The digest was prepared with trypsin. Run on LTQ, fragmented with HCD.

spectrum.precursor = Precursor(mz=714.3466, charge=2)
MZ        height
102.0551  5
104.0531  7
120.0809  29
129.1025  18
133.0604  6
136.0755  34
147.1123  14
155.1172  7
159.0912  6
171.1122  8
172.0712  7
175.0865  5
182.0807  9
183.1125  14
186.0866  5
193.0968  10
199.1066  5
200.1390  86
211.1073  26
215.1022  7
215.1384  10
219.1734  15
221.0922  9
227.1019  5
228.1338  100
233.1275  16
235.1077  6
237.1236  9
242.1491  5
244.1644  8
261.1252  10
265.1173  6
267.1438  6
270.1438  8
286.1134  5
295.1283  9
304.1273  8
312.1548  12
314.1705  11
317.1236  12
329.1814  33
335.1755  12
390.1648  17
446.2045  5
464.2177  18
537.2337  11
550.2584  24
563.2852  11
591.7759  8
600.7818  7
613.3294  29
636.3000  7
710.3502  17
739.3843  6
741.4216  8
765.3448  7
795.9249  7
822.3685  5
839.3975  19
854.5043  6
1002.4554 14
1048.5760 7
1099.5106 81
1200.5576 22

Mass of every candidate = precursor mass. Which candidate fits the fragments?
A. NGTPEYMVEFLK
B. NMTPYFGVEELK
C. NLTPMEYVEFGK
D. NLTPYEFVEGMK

NLTPYEFVEGMK, labeled D. A count of matched b and y ions gives 2 for A, 1 for B, 8 for C and 13 for D.

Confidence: 99%
Marked peaks:
| m/z | ion |
|---|---|
| 102.0551 | immonium E |
| 104.0531 | immonium M |
| 120.0809 | immonium F |
| 129.1025 | y1-H2O+ |
| 136.0755 | immonium Y |
| 147.1123 | y1+ |
| 171.1122 | int. TP-CO |
| 199.1066 | int. TP |
| 200.1390 | a2+ |
| 211.1073 | b2-NH3+ |
| 215.1384 | int. LT |
| 228.1338 | b2+ |
| 261.1252 | y2-NH3+ |
| 312.1548 | b3-NH3+ |
| 329.1814 | b3+ |
| 335.1755 | y3+ |
| 390.1648 | int. PYE |
| 446.2045 | y4-H2O+ |
| 464.2177 | y4+ |
| 537.2337 | int. PYEF |
| 550.2584 | y9++ |
| 563.2852 | y5+ |
| 591.7759 | y10-H2O++ |
| 600.7818 | y10++ |
| 636.3000 | int. PYEFV |
| 710.3502 | y6+ |
| 765.3448 | int. PYEFVE |
| 822.3685 | y7-NH3+ |
| 839.3975 | y7+ |
| 1002.4554 | y8+ |
| 1099.5106 | y9+ |
| 1200.5576 | y10+ |